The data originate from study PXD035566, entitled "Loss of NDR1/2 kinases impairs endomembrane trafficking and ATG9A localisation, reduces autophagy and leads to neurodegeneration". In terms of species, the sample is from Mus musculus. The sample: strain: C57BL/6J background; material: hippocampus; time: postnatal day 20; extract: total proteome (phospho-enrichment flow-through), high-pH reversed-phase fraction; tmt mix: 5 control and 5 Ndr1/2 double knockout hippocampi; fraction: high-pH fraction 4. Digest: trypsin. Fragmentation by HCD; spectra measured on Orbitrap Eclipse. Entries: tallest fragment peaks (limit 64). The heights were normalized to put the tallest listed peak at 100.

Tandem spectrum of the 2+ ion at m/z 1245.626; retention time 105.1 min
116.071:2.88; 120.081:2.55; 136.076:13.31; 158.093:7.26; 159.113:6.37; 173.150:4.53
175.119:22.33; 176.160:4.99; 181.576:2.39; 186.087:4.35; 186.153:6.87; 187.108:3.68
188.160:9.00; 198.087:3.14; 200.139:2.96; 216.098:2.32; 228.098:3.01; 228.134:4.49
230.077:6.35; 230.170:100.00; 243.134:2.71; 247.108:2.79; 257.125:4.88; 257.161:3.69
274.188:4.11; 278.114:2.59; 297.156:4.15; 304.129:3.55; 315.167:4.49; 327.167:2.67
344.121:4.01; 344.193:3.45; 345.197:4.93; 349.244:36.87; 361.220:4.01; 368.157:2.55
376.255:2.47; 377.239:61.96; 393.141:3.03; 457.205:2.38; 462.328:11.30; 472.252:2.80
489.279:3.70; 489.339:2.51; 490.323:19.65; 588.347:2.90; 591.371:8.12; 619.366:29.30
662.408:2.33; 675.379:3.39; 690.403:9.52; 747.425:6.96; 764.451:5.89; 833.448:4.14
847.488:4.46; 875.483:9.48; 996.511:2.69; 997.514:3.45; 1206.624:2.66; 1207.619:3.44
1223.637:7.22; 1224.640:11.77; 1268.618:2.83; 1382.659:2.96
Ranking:
- (tmt)-FIEAGQYNDNLYGTSVQSVR (prob. 0.99)
Mods: a TMT 6/10/11-plex tag on the N-terminus; Chemical formula: C107[13C]4H169N28[15N]O36; Monoisotopic mass: 2489.2390 Da; Explained intensity: 84%; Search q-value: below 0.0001; Species: Mus musculus; Neutral mass: 2489.237 Da; Order not fixed by the main ion series: Y7-D9, N10-L11, G13-T14
What each peak is:
116.071:2.88 = none; 120.081:2.55 = imm(F); 136.076:13.31 = imm(Y); 158.093:7.26 = y1-17; 159.113:6.37 = internal-SV-28; 173.150:4.53 = none
175.119:22.33 = y1; 176.160:4.99 = none; 181.576:2.39 = none; 186.087:4.35 = internal-GQ; 186.153:6.87 = none; 187.108:3.68 = internal-SV
188.160:9.00 = none; 198.087:3.14 = internal-QS-18; 200.139:2.96 = internal-NL-28; 216.098:2.32 = internal-QS; 228.098:3.01 = none; 228.134:4.49 = internal-NL
230.077:6.35 = internal-ND; 230.170:100.00 = intact tag; 243.134:2.71 = internal-IE; 247.108:2.79 = none; 257.125:4.88 = internal-AGQ; 257.161:3.69 = y2-17
274.188:4.11 = y2; 278.114:2.59 = internal-YN; 297.156:4.15 = internal-SVQ-18; 304.129:3.55 = none; 315.167:4.49 = internal-SVQ; 327.167:2.67 = none
344.121:4.01 = internal-NDN; 344.193:3.45 = y3-17; 345.197:4.93 = none; 349.244:36.87 = a1; 361.220:4.01 = y3; 368.157:2.55 = none
376.255:2.47 = none; 377.239:61.96 = b1; 393.141:3.03 = internal-YND; 457.205:2.38 = internal-NDNL; 462.328:11.30 = a2; 472.252:2.80 = y4-17
489.279:3.70 = y4; 489.339:2.51 = none; 490.323:19.65 = b2; 588.347:2.90 = y5; 591.371:8.12 = a3; 619.366:29.30 = b3
662.408:2.33 = a4; 675.379:3.39 = y6; 690.403:9.52 = b4; 747.425:6.96 = b5; 764.451:5.89 = none; 833.448:4.14 = y8
847.488:4.46 = a6; 875.483:9.48 = b6; 996.511:2.69 = y9; 997.514:3.45 = none; 1206.624:2.66 = none; 1207.619:3.44 = none
1223.637:7.22 = y11; 1224.640:11.77 = none; 1268.618:2.83 = none; 1382.659:2.96 = none